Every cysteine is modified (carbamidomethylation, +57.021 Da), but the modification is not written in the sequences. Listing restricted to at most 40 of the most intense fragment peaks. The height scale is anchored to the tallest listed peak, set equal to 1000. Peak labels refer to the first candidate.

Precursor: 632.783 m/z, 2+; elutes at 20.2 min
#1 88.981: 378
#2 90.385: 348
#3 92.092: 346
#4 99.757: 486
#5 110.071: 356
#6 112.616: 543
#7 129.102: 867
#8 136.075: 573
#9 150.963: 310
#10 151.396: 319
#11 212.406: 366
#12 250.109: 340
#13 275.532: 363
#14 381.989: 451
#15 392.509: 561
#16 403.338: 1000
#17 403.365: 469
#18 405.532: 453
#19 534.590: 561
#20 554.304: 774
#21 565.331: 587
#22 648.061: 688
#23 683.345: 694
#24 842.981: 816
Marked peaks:
110.07 imm H
129.10 a2
136.08 imm Y
554.30 y5
683.35 y6
Plausible peptides: {"VGDYM[+15.9949]ENHGVK": 0.60, "something else": 0.40}
Neutral mass: 1263.551 Da

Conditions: Sampled organism(s): Schistosoma mansoni. The sample: material: esophageal fragment of adult worm; time: adult, 45 days after mouse infection. The peptides come from proteins digested with trypsin. Recorded on Q Exactive HF.